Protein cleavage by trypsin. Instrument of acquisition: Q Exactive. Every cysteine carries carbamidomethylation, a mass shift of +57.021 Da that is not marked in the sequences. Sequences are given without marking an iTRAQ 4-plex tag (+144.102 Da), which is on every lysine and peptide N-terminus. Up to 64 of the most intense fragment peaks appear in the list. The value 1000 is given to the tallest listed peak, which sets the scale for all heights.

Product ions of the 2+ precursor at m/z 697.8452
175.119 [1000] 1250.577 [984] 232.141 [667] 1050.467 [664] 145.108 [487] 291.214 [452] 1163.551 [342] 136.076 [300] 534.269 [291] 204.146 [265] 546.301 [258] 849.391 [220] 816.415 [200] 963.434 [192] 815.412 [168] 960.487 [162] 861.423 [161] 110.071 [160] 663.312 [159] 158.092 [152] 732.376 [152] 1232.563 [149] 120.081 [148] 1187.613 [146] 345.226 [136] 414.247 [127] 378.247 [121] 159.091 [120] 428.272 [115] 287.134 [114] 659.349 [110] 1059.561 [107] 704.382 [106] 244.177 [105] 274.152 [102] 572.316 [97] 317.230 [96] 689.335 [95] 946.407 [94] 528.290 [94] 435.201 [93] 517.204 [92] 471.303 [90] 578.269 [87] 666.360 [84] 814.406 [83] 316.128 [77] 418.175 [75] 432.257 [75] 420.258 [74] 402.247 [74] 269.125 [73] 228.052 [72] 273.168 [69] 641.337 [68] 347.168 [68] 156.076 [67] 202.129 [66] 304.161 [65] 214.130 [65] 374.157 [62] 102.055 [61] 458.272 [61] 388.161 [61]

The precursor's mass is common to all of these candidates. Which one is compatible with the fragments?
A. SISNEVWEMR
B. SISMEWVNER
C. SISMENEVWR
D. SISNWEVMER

Which one? D, SISNWEVMER.

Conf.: almost certain
Ion assignments: 175.119: y1, 304.161: y2, 435.201: y3, 534.269: y4, 663.312: y5, 849.391: y6, 963.434: y7, 1050.467: y8, 1163.551: y9, 232.141: b1, 345.226: b2, 432.257: b3, 546.301: b4, 732.376: b5, 861.423: b6, 960.487: b7, 158.092: y1-NH3, 287.134: y2-NH3, 418.175: y3-NH3, 946.407: y7-NH3, 414.247: b3-H2O, 528.290: b4-H2O, 204.146: a1, 317.230: a2, 704.382: a5, 689.335: precursor-NH3^2, 316.128: int(WE), 388.161: int(SNW), 517.204: int(SNWE), 102.055: imm(E), 159.091: imm(W), 145.108: cleaved tag